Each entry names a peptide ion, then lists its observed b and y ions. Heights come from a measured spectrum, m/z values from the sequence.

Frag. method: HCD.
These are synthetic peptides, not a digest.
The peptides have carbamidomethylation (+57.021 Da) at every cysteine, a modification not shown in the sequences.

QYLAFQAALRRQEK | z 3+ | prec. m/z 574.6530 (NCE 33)
  659.373:999 [y11++]
  715.915:679 [y12++]
  623.854:639 [y10++]
  659.873:629 [b11++]
  716.416:529 [y5]
  550.320:210 [y9++]
  147.113:150 [y1]
  797.447:110 [y13++]
  486.291:100 [y8++]
  560.315:90 [y4]
  292.129:50 [b2]
  405.213:30 [b3]
  450.772:20 [y7++]
  788.423:20 [b13++]

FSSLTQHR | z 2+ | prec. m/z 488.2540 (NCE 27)
  741.400:999 [y6]
  541.284:849 [y4]
  371.204:749 [y6++]
  414.720:619 [y7++]
  828.432:440 [y7]
  235.108:370 [b2]
  654.368:370 [y5]
  175.119:360 [y1]
  440.236:240 [y3]
  312.178:190 [y2]
  327.688:150 [y5++]
  271.146:50 [y4++]
  322.140:50 [b3]

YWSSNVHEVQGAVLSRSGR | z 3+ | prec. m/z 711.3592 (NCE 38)
  891.964:999 [y17++]
  698.376:769 [y13++]
  629.847:360 [y12++]
  565.325:280 [y11++]
  848.448:250 [y16++]
  350.150:230 [b2]
  747.910:190 [y14++]
  804.932:150 [y15++]
  985.004:110 [y18++]
  175.119:100 [y1]
  319.172:80 [y3]
  515.791:70 [y10++]
  1030.575:70 [y10]
  1129.644:70 [y11]
  902.517:60 [y9]
  437.182:40 [b3]
  451.762:40 [y9++]
  675.390:40 [y6]
  232.140:30 [y2]
  562.306:30 [y5]
  1258.686:30 [y12]
  338.198:10 [y6++]
  774.458:10 [y7]
  845.495:10 [y8]
  1395.745:10 [y13]

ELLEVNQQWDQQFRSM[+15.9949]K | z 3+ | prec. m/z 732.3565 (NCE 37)
  243.134:999 [b2]
  1055.494:160 [y8]
  940.467:150 [y7]
  1241.573:150 [y9]
  684.350:140 [y5]
  812.408:110 [y6]
  537.281:100 [y4]
  147.113:70 [y1]
  356.218:70 [b3]
  381.180:60 [y3]
  1369.632:50 [y10]
  485.261:40 [b4]
  806.370:40 [y12++]
  294.148:30 [y2]
  855.904:30 [y13++]
  920.426:30 [y14++]
  470.737:20 [y7++]
  528.251:20 [y8++]
  1497.690:10 [y11]

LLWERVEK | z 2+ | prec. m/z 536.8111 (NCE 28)
  846.447:999 [y6]
  480.269:370 [y7++]
  423.727:360 [y6++]
  227.175:190 [b2]
  660.367:190 [y5]
  926.509:160 [b7]
  959.531:140 [y7]
  147.113:90 [y1]
  531.325:70 [y4]
  797.467:50 [b6]
  698.398:30 [b5]
  276.155:20 [y2]
  413.255:20 [b3]
  375.224:10 [y3]
  542.297:10 [b4]

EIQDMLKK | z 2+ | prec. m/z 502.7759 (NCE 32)
  762.418:999 [y6]
  634.359:829 [y5]
  275.208:460 [y2]
  147.113:440 [y1]
  519.332:440 [y4]
  388.292:240 [y3]
  381.713:190 [y6++]
  438.255:190 [y7++]
  243.134:180 [b2]
  486.219:60 [b4]
  858.439:60 [b7]
  875.502:40 [y7]
  260.170:20 [y4++]
  371.193:20 [b3]

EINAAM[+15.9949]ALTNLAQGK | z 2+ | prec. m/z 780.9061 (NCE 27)
  731.405:999 [y7]
  1062.561:909 [y10]
  915.526:879 [y9]
  1133.598:659 [y11]
  844.489:639 [y8]
  204.134:579 [y2]
  403.230:470 [y4]
  332.193:380 [y3]
  357.177:380 [b3]
  630.357:340 [y6]
  428.214:290 [b4]
  1204.635:250 [y12]
  659.843:210 [y13++]
  499.251:190 [b5]
  1318.678:180 [y13]
  516.314:170 [y5]
  717.324:170 [b7]
  243.134:160 [b2]
  646.286:130 [b6]
  567.303:110 [y11++]
  1158.582:100 [b11]
  830.408:90 [b8]
  531.784:80 [y10++]
  147.113:60 [y1]
  716.385:40 [y14++]
  931.455:40 [b9]
  602.821:30 [y12++]
  1229.620:30 [b12]
  1357.678:30 [b13]

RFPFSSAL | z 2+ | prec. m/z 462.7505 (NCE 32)
  132.102:999 [y1]
  722.362:976 [b6]
  793.399:811 [b7]
  304.177:540 [b2]
  203.139:388 [y2]
  548.298:376 [b4]
  635.330:270 [b5]
  401.230:118 [b3]
  274.653:47 [b4++]
  318.169:24 [b5++]
  290.171:12 [y3]

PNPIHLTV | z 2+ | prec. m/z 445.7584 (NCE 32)
  212.103:999 [b2]
  559.299:480 [b5]
  679.414:410 [y6]
  219.134:390 [y2]
  280.153:390 [b5++]
  110.071:380 [immonium H]
  469.277:350 [y4]
  422.240:210 [b4]
  118.086:130 [y1]
  309.156:100 [b3]
  336.695:90 [b6++]
  793.457:90 [y7]
  672.383:70 [b6]
  387.219:60 [b7++]
  582.361:30 [y5]
  340.211:20 [y6++]
  773.430:20 [b7]
  332.218:10 [y3]

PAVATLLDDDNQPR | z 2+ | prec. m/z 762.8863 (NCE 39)
  169.097:999 [b2]
  268.166:480 [b3]
  514.273:350 [y4]
  272.172:170 [y2]
  744.327:170 [y6]
  629.300:160 [y5]
  972.438:160 [y8]
  859.354:130 [y7]
  339.203:120 [b4]
  1186.570:110 [y10]
  1257.607:110 [y11]
  1085.522:100 [y9]
  175.119:40 [y1]
  400.230:40 [y3]
  440.250:40 [b5]
  1356.675:40 [y12]
  1427.713:20 [y13]

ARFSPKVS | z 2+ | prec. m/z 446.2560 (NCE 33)
  462.246:999 [b4]
  687.394:899 [b6]
  393.735:529 [b7++]
  205.118:140 [y2]
  344.200:120 [b6++]
  228.146:70 [b2]
  280.153:60 [b5++]
  375.214:50 [b3]
  231.627:40 [b4++]
  106.050:10 [y1]
  430.266:10 [y4]
  786.462:10 [b7]

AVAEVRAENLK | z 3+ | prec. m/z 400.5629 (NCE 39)
  147.113:999 [y1]
  171.113:500 [b2]
  260.197:230 [y2]
  515.288:190 [y9++]
  415.248:180 [y7++]
  374.240:80 [y3]
  527.288:80 [b10++]
  829.489:80 [y7]
  574.320:70 [y5]
  479.769:50 [y8++]
  958.532:50 [y8]
  1029.569:50 [y9]
  730.421:40 [y6]
  503.282:30 [y4]
  242.150:20 [b3]
  564.822:20 [y10++]